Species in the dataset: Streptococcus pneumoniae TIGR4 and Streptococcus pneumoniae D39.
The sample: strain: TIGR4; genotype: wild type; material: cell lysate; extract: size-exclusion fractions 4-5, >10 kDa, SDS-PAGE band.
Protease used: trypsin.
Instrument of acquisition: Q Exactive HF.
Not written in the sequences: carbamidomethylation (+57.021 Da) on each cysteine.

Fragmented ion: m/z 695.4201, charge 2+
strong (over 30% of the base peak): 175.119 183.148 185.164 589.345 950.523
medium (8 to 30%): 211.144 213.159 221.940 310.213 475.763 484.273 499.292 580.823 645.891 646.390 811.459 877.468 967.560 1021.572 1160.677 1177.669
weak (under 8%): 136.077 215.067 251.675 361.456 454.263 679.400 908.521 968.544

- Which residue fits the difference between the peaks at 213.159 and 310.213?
  For a gap of 97.054, the match is proline (P), with residue mass 97.053.

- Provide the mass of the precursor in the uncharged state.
  1388.826 Da, the result of (m/z minus 1.00728) times 2.

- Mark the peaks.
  {"y1+": 175.119, "internal-IP-CO": 183.148, "a2+": 185.164, "internal-IP": 211.144, "b2+": 213.159, "b3+": 310.213, "y8-NH3++": 475.763, "y8++": 484.273, "y4+": 499.292, "y10-NH3++": 580.823, "y10++": 589.345, "y11++": 645.891, "y11++ M+1": 646.390, "y8-NH3+": 950.523, "y8+": 967.560, "y10-NH3+": 1160.677, "y10+": 1177.669}

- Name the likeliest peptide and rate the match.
  VIPIPTNRPVQR - 99%

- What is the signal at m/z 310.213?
  The signal at m/z 310.213 is annotated b3+: the first 3 residues (VIP), charge 1+.